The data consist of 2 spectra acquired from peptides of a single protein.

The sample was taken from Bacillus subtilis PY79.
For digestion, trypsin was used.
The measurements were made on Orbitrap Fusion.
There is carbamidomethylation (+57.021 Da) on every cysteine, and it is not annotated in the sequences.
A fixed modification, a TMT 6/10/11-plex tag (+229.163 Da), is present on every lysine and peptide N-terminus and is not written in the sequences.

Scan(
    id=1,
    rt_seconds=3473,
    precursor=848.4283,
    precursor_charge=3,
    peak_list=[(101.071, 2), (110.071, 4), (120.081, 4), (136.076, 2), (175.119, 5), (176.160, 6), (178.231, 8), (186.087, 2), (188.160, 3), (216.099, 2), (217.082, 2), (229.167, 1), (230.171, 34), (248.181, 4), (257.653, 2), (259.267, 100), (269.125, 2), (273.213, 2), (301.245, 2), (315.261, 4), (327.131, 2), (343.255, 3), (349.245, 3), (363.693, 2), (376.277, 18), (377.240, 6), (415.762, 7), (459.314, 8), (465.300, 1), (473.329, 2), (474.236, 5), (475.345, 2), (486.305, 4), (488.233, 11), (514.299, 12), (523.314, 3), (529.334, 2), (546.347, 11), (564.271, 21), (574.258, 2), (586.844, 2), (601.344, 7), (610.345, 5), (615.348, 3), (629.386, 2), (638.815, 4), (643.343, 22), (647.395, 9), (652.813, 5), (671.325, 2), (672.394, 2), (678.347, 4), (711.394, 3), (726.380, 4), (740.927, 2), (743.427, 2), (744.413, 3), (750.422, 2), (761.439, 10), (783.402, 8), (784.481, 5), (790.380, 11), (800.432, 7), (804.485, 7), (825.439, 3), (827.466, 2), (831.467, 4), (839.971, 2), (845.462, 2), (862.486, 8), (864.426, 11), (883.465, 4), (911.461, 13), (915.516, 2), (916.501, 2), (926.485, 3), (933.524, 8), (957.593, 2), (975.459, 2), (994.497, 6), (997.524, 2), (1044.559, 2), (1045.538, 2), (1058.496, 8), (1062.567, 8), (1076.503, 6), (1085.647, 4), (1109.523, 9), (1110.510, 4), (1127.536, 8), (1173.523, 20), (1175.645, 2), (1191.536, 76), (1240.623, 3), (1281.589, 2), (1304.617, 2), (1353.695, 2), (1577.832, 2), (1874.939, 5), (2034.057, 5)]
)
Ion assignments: y1 at 376.277, y2 at 523.314, y3 at 610.345, y4 at 711.394, y5 at 825.439, y6 at 926.485, y7 at 997.524, b1 at 377.240, b2 at 514.299, b2++ at 257.653, b3 at 643.343, b4 at 790.380, b6 at 975.459, b6++ at 488.233, b7 at 1076.503, b8 at 1191.536, b9 at 1304.617, b9++ at 652.813, y2-CH4SO at 459.314, y3-CH4SO at 546.347, y4-CH4SO at 647.395, y5-CH4SO at 761.439, y6-CH4SO at 862.486, y7-CH4SO at 933.524, y8-CH4SO at 1062.567, y9-CH4SO at 1175.645, b4-CH4SO at 726.380, b5-CH4SO at 783.402, b6-CH4SO at 911.461, b7-H2O at 1058.496, b8-CH4SO at 1127.536, b8-H2O at 1173.523, b9-CH4SO at 1240.623, a1 at 349.245, a2 at 486.305, a3 at 615.348, imm Q at 101.071, imm H at 110.071, imm F at 120.081, whole tag at 230.171
Best candidate: FHEM[Oxidation]GQTDLLEATNTSM[Oxidation]K (90%)

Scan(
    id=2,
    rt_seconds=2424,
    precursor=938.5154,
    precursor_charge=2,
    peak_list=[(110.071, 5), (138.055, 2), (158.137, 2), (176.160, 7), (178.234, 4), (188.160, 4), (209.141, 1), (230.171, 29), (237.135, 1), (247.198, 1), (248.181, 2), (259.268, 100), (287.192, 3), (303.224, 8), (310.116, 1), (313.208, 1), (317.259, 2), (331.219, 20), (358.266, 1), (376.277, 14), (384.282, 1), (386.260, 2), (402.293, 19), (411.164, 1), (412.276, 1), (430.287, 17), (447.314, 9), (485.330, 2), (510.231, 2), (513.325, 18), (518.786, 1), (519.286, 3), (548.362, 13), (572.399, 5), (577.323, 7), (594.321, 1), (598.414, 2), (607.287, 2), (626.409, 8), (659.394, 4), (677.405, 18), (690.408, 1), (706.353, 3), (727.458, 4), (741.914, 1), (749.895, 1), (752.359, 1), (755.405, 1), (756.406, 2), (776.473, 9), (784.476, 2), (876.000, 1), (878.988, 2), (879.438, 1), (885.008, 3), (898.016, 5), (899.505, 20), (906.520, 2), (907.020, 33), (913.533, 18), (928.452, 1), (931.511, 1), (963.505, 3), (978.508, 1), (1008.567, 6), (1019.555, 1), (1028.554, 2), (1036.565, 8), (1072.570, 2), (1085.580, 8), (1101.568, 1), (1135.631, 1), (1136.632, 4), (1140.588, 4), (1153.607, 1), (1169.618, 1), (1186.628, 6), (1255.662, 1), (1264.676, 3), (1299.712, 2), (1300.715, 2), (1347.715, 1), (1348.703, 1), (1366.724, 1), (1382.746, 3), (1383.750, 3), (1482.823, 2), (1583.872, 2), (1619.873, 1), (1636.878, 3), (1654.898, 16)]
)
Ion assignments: y1 at 376.277, y2 at 447.314, y3 at 548.362, y4 at 677.405, y5 at 776.473, y6 at 913.533, y7 at 1028.554, y8 at 1085.580, y9 at 1186.628, y10 at 1299.712, b1 at 331.219, b2 at 430.287, b3 at 577.323, b4 at 690.408, b7 at 963.505, y1-H2O at 358.266, y4-H2O at 659.394, y11-CH4SO at 1382.746, b2-H2O at 412.276, b3-CH4SO at 513.325, b4-CH4SO at 626.409, b5-CH4SO at 727.458, b6-CH4SO at 784.476, b7-CH4SO at 899.505, b8-CH4SO at 1036.565, b9-CH4SO at 1135.631, b10-CH4SO at 1264.676, b11-H2O++ at 706.353, a1 at 303.224, a2 at 402.293, precursor-CH4SO++ at 906.520, internal GDH at 310.116, internal TGDH at 411.164, imm H at 110.071, whole tag at 230.171, y10 isotope at 1300.715, y11-CH4SO isotope at 1383.750
Best candidate: TVM[Oxidation]ITGDHVETAK (99%)

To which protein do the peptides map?
Calcium-transporting ATPase (yloB, O34431).

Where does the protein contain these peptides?
FHEMGQTDLLEATNTSMK (3-20), TVMITGDHVETAK (555-567).

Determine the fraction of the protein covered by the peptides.
3% (31 of 890 residues).